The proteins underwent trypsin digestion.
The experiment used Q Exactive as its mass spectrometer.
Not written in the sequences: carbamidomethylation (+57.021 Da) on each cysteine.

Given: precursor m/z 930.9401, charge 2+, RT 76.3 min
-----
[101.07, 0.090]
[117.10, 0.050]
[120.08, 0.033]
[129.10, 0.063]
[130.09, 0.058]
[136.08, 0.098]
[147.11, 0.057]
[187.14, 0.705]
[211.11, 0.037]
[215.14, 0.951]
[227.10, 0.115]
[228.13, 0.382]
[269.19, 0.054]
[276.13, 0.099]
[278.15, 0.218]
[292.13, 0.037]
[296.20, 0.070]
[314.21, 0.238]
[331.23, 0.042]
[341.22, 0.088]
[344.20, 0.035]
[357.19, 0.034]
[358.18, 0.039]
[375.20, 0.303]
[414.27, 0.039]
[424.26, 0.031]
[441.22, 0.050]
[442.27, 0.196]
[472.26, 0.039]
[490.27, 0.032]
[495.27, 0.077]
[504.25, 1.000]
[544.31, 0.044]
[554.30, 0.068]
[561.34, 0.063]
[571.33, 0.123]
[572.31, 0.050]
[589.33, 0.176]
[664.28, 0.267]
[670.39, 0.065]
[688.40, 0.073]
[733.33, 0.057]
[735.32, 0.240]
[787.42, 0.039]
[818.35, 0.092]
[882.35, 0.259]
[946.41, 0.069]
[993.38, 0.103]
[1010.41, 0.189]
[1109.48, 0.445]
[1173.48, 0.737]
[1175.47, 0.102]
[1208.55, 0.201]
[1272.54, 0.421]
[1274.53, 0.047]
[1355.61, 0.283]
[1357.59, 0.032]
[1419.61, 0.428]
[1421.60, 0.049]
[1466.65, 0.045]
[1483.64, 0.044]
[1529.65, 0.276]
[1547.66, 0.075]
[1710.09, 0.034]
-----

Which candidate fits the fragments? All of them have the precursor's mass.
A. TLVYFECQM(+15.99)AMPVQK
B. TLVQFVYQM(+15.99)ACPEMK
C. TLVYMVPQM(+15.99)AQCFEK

Final answer: B, TLVQFVYQM(+15.99)ACPEMK. Count the b and y ions that match: 4 for A, 16 for B and 4 for C.

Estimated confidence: firm
Peak annotations: 147.11 (y(1)); 278.15 (y(2)); 504.25 (y(4)); 664.28 (y(5)); 735.32 (y(6)); 882.35 (y(7)); 1010.41 (y(8)); 1173.48 (y(9)); 1272.54 (y(10)); 1419.61 (y(11)); 1547.66 (y(12)); 215.14 (b(2)); 314.21 (b(3)); 442.27 (b(4)); 589.33 (b(5)); 688.40 (b(6)); 129.10 (y(1)-H2O); 130.09 (y(1)-NH3); 818.35 (y(7)-CH4SO); 946.41 (y(8)-CH4SO); 993.38 (y(8)-NH3); 1109.48 (y(9)-CH4SO); 1208.55 (y(10)-CH4SO); 1355.61 (y(11)-CH4SO); 1529.65 (y(12)-H2O); 296.20 (b(3)-H2O); 424.26 (b(4)-H2O); 571.33 (b(5)-H2O); 572.31 (b(5)-NH3); 670.39 (b(6)-H2O); 187.14 (a(2)); 414.27 (a(4)); 561.34 (a(5)); 227.10 (internal PE); 228.13 (internal VQ); 276.13 (internal QF); 292.13 (internal YQ); 341.22 (internal LVQ); 375.20 (internal VQF); 120.08 (immonium F); 136.08 (immonium Y)